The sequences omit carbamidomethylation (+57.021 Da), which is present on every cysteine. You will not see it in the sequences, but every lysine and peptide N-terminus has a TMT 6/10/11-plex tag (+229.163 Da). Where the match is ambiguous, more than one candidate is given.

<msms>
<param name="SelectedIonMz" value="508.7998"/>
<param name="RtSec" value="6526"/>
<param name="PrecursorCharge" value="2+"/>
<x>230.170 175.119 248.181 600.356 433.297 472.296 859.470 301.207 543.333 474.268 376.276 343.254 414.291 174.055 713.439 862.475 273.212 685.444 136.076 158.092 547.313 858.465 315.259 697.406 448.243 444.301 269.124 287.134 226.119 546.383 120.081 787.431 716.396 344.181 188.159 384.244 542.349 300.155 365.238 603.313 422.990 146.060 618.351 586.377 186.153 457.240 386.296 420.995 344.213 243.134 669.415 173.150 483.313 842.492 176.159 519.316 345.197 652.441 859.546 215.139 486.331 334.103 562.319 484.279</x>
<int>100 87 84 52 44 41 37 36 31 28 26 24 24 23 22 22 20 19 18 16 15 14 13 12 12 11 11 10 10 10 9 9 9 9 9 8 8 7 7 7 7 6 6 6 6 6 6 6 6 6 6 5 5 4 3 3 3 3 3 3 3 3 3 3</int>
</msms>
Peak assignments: 175.119 -> y_1, 474.268 -> y_4, 603.313 -> y_5, 716.396 -> y_6, 301.207 -> b_1, 414.291 -> b_2, 543.333 -> b_3, 600.356 -> b_4, 713.439 -> b_5, 158.092 -> y_1-NH3, 287.134 -> y_2-NH3, 457.240 -> y_4-NH3, 273.212 -> a_1, 386.296 -> a_2, 685.444 -> a_5, 300.155 -> int(LEG), 230.170 -> tag ion
Candidate: ALEGLER
Assignment confidence: almost certain
Modified residues: only the fixed ones
Molecular formula: C41[13C]4H78N11[15N]O14
Error: -1.4 ppm
Cleavages seen: 6 of 6
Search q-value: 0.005
Protein's organism: Homo sapiens
Order not fixed by the main ion series: none

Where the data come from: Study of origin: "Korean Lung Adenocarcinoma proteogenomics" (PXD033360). Taxonomy: Homo sapiens. Conditions of this sample: material: lung tissue; clinical group: never-smoker lung adenocarcinoma without EGFR or ALK alteration; extract: tryptic peptides, high-pH reversed-phase fraction, global proteome; fraction: 4. Proteins were cut into peptides with trypsin. Data were collected with HCD fragmentation on Q Exactive.